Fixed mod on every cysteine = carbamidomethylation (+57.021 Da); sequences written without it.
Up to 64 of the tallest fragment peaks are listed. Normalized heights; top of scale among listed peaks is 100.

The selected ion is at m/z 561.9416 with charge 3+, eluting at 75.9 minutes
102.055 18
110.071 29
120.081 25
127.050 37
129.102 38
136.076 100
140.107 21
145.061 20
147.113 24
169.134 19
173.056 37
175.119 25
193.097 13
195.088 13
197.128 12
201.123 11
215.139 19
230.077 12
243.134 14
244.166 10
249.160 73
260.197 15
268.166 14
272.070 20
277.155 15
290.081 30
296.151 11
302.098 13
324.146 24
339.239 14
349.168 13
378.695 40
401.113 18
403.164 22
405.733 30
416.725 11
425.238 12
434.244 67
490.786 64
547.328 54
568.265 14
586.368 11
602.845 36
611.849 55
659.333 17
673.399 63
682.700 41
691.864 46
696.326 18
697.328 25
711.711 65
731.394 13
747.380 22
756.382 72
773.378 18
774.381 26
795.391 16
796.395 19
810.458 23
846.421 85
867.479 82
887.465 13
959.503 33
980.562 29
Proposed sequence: GDECELLGHSK(prop)NIR
Confidence: moderate
Fragment matches:
mz,ion
175.12,y1
586.37,y4
673.40,y5
810.46,y6
405.73,y6^2+
867.48,y7
434.24,y7^2+
980.56,y8
490.79,y8^2+
547.33,y9^2+
611.85,y10^2+
691.86,y11^2+
756.38,y12^2+
173.06,b2
302.10,b3
425.24,y7-H2O^2+
602.85,y10-H2O^2+
747.38,y12-H2O^2+
145.06,a2
195.09,internal-GH
215.14,internal-EL-CO
243.13,internal-EL
272.07,internal-EC-H2O
290.08,internal-EC
403.16,internal-CEL
102.06,imm(E)
110.07,imm(H)

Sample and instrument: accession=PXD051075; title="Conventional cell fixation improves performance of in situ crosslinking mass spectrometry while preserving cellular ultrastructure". Species in the dataset: Escherichia coli and Homo sapiens. Conditions of this sample: strain: A549; material: cells; treatment: 4% formaldehyde fixation; dose: 1 mM labeling reagent; time: 30 min labeling; medium: Ham's F-12K with 10% FBS. Proteins were subjected to digestion with trypsin. Run on Orbitrap Eclipse, fragmented with HCD.